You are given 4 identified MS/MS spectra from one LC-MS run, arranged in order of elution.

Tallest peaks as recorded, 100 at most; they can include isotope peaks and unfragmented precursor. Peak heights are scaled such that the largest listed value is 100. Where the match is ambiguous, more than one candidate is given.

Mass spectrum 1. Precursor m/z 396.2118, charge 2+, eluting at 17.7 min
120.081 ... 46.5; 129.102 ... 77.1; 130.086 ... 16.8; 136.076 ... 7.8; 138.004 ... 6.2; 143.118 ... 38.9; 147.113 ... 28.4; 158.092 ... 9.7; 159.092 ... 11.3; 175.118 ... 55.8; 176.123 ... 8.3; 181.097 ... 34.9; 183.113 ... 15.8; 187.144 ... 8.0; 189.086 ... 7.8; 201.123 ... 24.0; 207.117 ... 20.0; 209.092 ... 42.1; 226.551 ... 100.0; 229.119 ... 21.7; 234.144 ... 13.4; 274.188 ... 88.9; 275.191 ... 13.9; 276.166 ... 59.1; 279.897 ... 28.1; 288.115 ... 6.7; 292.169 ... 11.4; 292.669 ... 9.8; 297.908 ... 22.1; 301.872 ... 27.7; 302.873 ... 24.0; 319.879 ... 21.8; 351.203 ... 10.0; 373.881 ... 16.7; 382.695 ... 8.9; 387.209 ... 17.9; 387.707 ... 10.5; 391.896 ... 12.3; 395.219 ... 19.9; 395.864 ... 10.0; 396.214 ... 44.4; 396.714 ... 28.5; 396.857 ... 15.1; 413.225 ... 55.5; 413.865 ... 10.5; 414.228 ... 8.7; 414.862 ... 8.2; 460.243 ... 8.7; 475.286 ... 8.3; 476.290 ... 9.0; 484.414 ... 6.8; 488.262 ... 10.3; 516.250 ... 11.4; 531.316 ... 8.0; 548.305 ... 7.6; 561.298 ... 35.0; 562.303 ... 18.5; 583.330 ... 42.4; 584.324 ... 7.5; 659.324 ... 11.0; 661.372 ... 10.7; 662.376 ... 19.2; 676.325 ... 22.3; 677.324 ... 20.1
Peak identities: 175.118 -> y1+ +R, 276.166 -> y2+ +T, 413.225 -> y3+ +H, 583.330 -> y5+ +GL, 292.169 -> y5++, 209.092 -> b2+ +(-17.03)-QP, 516.250 -> b5+ +GLH, 158.092 -> y1-NH3+, 662.376 -> y6-H2O+, 181.097 -> a2+, 488.262 -> a5+, 387.209 -> parent-H2O++, 176.123 -> y1+ 13C, 387.707 -> parent-H2O++ 13C, 414.228 -> y3+ 13C
Ranked matches:
  (-17.03)-QPGLHTR: 95%

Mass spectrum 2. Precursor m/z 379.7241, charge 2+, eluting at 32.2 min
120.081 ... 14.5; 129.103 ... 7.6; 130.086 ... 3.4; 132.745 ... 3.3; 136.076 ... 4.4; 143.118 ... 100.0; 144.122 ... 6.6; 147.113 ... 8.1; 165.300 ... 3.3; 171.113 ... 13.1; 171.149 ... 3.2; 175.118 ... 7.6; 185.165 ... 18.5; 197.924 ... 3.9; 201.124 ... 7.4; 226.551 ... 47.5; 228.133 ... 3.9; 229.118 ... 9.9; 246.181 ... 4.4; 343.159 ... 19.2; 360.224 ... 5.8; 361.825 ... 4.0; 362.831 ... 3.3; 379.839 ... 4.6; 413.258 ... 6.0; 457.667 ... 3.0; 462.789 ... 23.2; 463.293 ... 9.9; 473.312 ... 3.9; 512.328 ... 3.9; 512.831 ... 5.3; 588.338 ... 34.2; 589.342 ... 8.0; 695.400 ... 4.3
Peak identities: 147.113 -> y1+ +K, 246.181 -> y2+ +V, 360.224 -> y3+ +N, 473.312 -> y4+ +L, 588.338 -> y5+ +D, 171.113 -> b2+ +GI, 129.103 -> y1-H2O+, 130.086 -> y1-NH3+, 143.118 -> a2+, 201.124 -> internal ID-CO, 228.133 -> internal LN, 229.118 -> internal ID, 343.159 -> internal DLN, 144.122 -> a2+ 13C, 589.342 -> y5+ 13C
Ranked matches:
  GIDLNVK: 99%

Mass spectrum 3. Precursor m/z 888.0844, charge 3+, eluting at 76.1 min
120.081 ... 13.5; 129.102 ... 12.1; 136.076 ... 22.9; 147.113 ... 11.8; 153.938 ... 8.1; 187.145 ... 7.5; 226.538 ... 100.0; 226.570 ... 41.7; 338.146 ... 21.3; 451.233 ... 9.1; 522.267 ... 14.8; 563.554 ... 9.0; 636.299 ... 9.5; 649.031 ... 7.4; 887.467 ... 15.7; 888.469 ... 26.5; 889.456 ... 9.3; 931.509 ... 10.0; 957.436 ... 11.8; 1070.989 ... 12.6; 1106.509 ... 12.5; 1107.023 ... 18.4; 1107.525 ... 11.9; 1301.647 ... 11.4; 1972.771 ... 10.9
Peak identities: 147.113 -> y1+ +K, 957.436 -> y15++, 1070.989 -> y17++ +NI, 1106.509 -> y18++ +A, 338.146 -> b3+ +(+42.01)-ASH, 451.233 -> b4+ +L, 522.267 -> b5+ +A, 129.102 -> y1-H2O+, 120.081 -> immonium F, 136.076 -> immonium Y
Ranked matches:
  (+42.01)-ASHLANIFGTEQDRVNC(+57.02)SFYYK: 90%

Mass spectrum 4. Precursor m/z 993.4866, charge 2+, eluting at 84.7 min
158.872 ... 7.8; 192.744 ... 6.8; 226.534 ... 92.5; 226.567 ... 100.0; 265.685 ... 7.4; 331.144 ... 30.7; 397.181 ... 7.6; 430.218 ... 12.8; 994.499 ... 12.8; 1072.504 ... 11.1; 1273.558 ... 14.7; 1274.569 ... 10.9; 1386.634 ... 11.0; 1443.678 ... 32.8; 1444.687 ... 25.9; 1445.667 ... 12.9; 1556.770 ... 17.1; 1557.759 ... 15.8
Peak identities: 1273.558 -> y10+, 1386.634 -> y11+ +L, 1443.678 -> y12+ +G, 1556.770 -> y13+ +I, 331.144 -> b3+ +AMQ, 430.218 -> b4+ +V, 1274.569 -> y10+ 13C, 1444.687 -> y12+ 13C
Ranked matches:
  AMQVIGLSDYEQSEIFR: 90%

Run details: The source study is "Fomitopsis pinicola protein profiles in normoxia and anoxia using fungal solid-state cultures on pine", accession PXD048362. The analysed material came from Fomitopsis pinicola. The proteins were cleaved with trypsin. The data come from Orbitrap Exploris 480.